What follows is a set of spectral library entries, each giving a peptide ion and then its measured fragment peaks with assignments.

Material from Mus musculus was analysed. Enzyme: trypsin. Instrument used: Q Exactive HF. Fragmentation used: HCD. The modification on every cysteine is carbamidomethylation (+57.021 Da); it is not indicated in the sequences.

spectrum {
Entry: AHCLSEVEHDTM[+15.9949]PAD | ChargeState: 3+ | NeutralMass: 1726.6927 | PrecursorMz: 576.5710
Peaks
141.102 : 0.166 "int. PA-CO"
147.113 : 0.067
157.133 : 0.041
166.061 : 0.074
169.097 : 0.150 "int. PA"
181.108 : 0.136 "a2+"
192.077 : 0.164
209.103 : 0.860 "b2+"
246.127 : 0.040
284.124 : 0.064 "y3-H2O+"
285.129 : 0.067 "b5++"
302.134 : 0.284 "y3+"
355.069 : 0.075
369.134 : 0.244 "b3+"
391.208 : 0.038
417.851 : 0.037
421.180 : 0.045
435.718 : 0.071
470.193 : 0.048
482.218 : 0.123 "b4+"
492.260 : 0.058
501.171 : 0.045
532.235 : 0.064 "b9++"
533.163 : 0.061
551.241 : 0.042 "b5-H2O+"
554.243 : 0.037
568.286 : 0.037
569.252 : 0.065 "b5+"
589.748 : 0.270 "b10++"
604.751 : 0.046
617.768 : 0.038
618.261 : 0.292
620.285 : 0.056
622.756 : 0.046
626.274 : 0.062
630.220 : 0.045
631.267 : 0.644 "b11-H2O++"
640.272 : 1.000 "b11++"
667.797 : 0.043
668.289 : 0.037
672.784 : 0.054
678.270 : 0.045
680.281 : 0.044
681.789 : 0.068
691.779 : 0.143
696.261 : 0.039
698.293 : 0.116 "b6+"
704.785 : 0.396 "b12-H2O++"
713.790 : 0.677 "b12++"
729.279 : 0.040
733.377 : 0.056
797.359 : 0.058 "b7+"
798.343 : 0.047
839.424 : 0.059
870.433 : 0.052
926.404 : 0.097 "b8+"
927.381 : 0.055
945.360 : 0.072
1053.432 : 0.048
1058.442 : 0.048
1071.440 : 0.087
1174.445 : 0.042
1200.467 : 0.088
1218.478 : 0.173
}
Conf.: firm

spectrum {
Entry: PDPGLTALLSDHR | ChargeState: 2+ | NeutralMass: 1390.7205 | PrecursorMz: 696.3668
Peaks
141.102 : 0.024
155.081 : 0.338 "int. PG"
166.062 : 0.025
172.108 : 0.028
175.119 : 0.171 "y1+"
185.092 : 0.228 "a2+"
213.087 : 0.383 "b2+"
217.109 : 0.038
235.119 : 0.082
240.171 : 0.097
268.166 : 0.296 "int. PGL"
270.109 : 0.108 "int. DPG"
286.177 : 0.031 "int. LTA"
294.168 : 0.031 "y2-H2O+"
312.178 : 1.000 "y2+"
325.186 : 0.022
341.218 : 0.030
351.202 : 0.114
355.197 : 0.037
367.161 : 0.125 "b4+"
369.213 : 0.107 "int. PGLT"
383.192 : 0.037 "int. DPGL"
412.256 : 0.033
422.240 : 0.086
427.205 : 0.045 "y3+"
440.251 : 0.130 "int. PGLTA"
452.250 : 0.082 "a5+"
456.751 : 0.025 "y8++"
480.245 : 0.100 "b5+"
484.239 : 0.023
513.291 : 0.040 "y9++"
514.236 : 0.228 "y4+"
525.339 : 0.045
535.325 : 0.034
541.803 : 0.040 "y10++"
553.335 : 0.104 "int. PGLTAL"
563.284 : 0.028 "b6-H2O+"
581.320 : 0.151 "y11-H2O++"
590.328 : 0.838 "y11++"
627.321 : 0.357 "y5+"
634.322 : 0.028 "b7-H2O+"
647.837 : 0.059 "y12++"
648.322 : 0.036
652.328 : 0.048 "b7+"
666.422 : 0.036
687.356 : 0.026 "parent-H2O++"
740.405 : 0.375 "y6+"
765.413 : 0.036 "b8+"
794.415 : 0.021 "y7-NH3+"
811.442 : 0.463 "y7+"
850.464 : 0.034
868.476 : 0.118
894.482 : 0.047 "y8-H2O+"
895.467 : 0.043 "y8-NH3+"
912.489 : 0.850 "y8+"
1005.542 : 0.021
1025.576 : 0.137 "y9+"
1080.563 : 0.026 "b11+"
1082.596 : 0.254 "y10+"
1156.566 : 0.022
1157.564 : 0.025
1162.619 : 0.026 "y11-NH3+"
1179.648 : 0.419 "y11+"
1294.681 : 0.069 "y12+"
}
Conf.: firm

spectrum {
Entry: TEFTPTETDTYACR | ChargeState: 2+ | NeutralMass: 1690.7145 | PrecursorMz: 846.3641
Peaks
140.070 : 0.022
147.114 : 0.011
168.067 : 0.017
171.113 : 0.041 "int. TP-CO"
175.119 : 0.029 "y1+"
176.108 : 0.018
181.096 : 0.020 "int. TP-H2O"
185.091 : 0.025
199.108 : 0.050 "int. TP"
203.102 : 0.188 "a2+"
213.088 : 0.012 "b2-H2O+"
221.128 : 0.069 "int. FT-CO"
231.097 : 0.500 "b2+"
249.123 : 0.126 "int. FT"
284.172 : 0.023
310.139 : 0.026 "int. PTE-H2O"
314.138 : 0.012
328.150 : 0.022 "int. PTE"
332.154 : 0.012
335.151 : 0.021 "y2+"
342.144 : 0.011
347.195 : 0.013
360.156 : 0.033 "b3-H2O+"
378.166 : 0.162 "b3+"
387.136 : 0.018
406.183 : 0.032 "y3+"
411.192 : 0.012
429.198 : 0.016 "int. TPTE"
433.211 : 0.018
434.194 : 0.015
443.196 : 0.012
461.203 : 0.039 "b4-H2O+"
479.214 : 0.069 "b4+"
500.220 : 0.016
544.227 : 0.021 "int. PTETD"
549.732 : 0.015 "y9-H2O++"
558.254 : 0.012 "b5-H2O+"
569.250 : 0.030 "y4+"
598.256 : 0.048 "y10-H2O++"
607.261 : 0.265 "y10++"
648.780 : 0.019 "y11-H2O++"
657.785 : 0.052 "y11++"
670.298 : 0.133 "y5+"
722.313 : 0.039 "y12-H2O++"
785.325 : 0.064 "y6+"
828.386 : 0.029
837.356 : 0.027 "parent-H2O++"
868.371 : 0.012
886.372 : 0.158 "y7+"
909.408 : 0.020
997.408 : 0.012 "y8-H2O+"
1015.413 : 0.118 "y8+"
1082.465 : 0.011
1083.465 : 0.013
1084.465 : 0.020
1098.464 : 0.015
1116.463 : 0.142 "y9+"
1126.438 : 0.021
1169.495 : 0.017
1195.500 : 0.046 "y10-H2O+"
1213.515 : 1.000 "y10+"
1270.538 : 0.030
1314.562 : 0.133 "y11+"
1461.630 : 0.095 "y12+"
}
Conf.: firm

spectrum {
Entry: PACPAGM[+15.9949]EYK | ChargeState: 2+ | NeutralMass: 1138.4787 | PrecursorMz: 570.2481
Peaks
141.102 : 0.646 "a2+"
141.115 : 0.052
147.113 : 0.178 "y1+"
159.076 : 0.052
169.097 : 0.780 "b2+"
175.072 : 0.143
175.118 : 0.171
185.056 : 0.100
186.124 : 0.065
187.072 : 0.108
203.067 : 0.051
204.079 : 0.064 "int. AC-CO"
232.075 : 0.094 "int. AC"
235.082 : 0.055
242.077 : 0.102
253.093 : 0.515
292.106 : 0.074
301.133 : 0.304 "a3+"
310.177 : 0.149 "y2+"
329.128 : 0.746 "b3+"
340.125 : 0.102
373.157 : 0.063 "int. PAGM[+15.9949]"
402.661 : 0.054
406.189 : 0.124 "y7++"
438.198 : 0.053
445.690 : 0.062
477.201 : 0.085 "y8-H2O++"
477.285 : 0.071
486.205 : 0.149 "y8++"
502.197 : 0.123 "int. PAGM[+15.9949]E"
503.208 : 0.052
516.685 : 0.053
522.245 : 0.064
538.246 : 0.070 "parent-CH4SO++"
560.774 : 0.088
573.336 : 0.060
577.334 : 0.071
578.337 : 0.106
579.279 : 0.069 "y5-CH4SO+"
601.266 : 0.062
603.352 : 0.074
637.266 : 0.151
643.274 : 0.151 "y5+"
650.315 : 0.080 "y6-CH4SO+"
665.262 : 0.056 "int. PAGM[+15.9949]EY"
714.316 : 0.118 "y6+"
729.355 : 0.060
747.368 : 0.850 "y7-CH4SO+"
750.385 : 0.330
799.432 : 0.345
811.366 : 1.000 "y7+"
830.319 : 0.058 "b8+"
879.425 : 0.109
886.463 : 0.456
890.366 : 0.060
907.400 : 0.334 "y8-CH4SO+"
936.449 : 0.162
954.373 : 0.061 "y8-NH3+"
971.400 : 0.289 "y8+"
978.445 : 0.238
983.473 : 0.052
1001.484 : 0.333
1002.500 : 0.156
1042.430 : 0.235 "y9+"
}
Conf.: firm